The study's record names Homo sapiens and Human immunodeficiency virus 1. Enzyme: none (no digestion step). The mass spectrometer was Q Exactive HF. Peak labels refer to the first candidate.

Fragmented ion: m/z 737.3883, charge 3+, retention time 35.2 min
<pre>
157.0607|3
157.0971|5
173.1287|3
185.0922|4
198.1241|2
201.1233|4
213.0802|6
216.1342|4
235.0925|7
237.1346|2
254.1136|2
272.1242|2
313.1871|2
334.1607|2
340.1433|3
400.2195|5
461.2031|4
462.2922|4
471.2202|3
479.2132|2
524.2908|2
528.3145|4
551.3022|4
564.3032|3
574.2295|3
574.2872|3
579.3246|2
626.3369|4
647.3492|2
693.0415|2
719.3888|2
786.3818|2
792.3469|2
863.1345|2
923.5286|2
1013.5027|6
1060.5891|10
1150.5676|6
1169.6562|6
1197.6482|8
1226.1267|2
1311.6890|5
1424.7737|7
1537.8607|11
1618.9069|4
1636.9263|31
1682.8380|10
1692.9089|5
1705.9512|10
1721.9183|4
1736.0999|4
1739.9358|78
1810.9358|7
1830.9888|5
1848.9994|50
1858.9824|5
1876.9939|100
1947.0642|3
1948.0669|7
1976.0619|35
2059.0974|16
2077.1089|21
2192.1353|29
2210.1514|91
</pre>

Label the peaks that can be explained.
- y2 +TD, 235.09
- y3 +V, 334.16
- y4 +H, 471.22
- y5 +C, 574.23
- y7 +LV, 786.38
- y9 +NL, 1013.50
- y10 +H, 1150.57
- y15, 1682.84
- y16 +K, 1810.94
- b2 +SP, 185.09
- b3 +S, 272.12
- b4 +K, 400.22
- b5 +K, 528.31
- b9, 923.53
- b10 +H, 1060.59
- b11 +H, 1197.65
- b12 +N, 1311.69
- b13 +L, 1424.77
- b14 +L, 1537.86
- b15 +V, 1636.93
- b16 +C, 1739.94
- b17 +H, 1876.99
- b18 +V, 1976.06
- b19 +T, 2077.11
- b3-H2O, 254.11
- b12-H2O(2+), 647.35
- b15-H2O, 1618.91
- b16-H2O, 1721.92
- b17-H2O, 1858.98
- b19-H2O, 2059.10
- a2, 157.10
- a11, 1169.66
- a17, 1849.00
- a18, 1948.07
- precursor, 2210.15
- int. VT-CO, 173.13
- int. SK-H2O, 198.12
- int. VT, 201.12
- int. SK, 216.13
- int. HV, 237.13
- int. PSK, 313.19
- int. VCH, 340.14

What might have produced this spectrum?
* SPSKKGPLQHHNLLVCHVTD (99%)

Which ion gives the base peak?
m/z 1876.9939: b17, the first 17 residues (SPSKKGPLQHHNLLVCH), charge 1+.

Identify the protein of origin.
HLA class II histocompatibility antigen, DP beta 1 chain (HLA-DPB1, P04440, Homo sapiens), residues 129 to 148.

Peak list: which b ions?
b2, b3, b4, b5, b9, b10, b11, b12, b13, b14, b15, b16, b17, b18 and b19.

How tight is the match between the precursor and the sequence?
+0.2 ppm, based on a calculated m/z of 737.3881.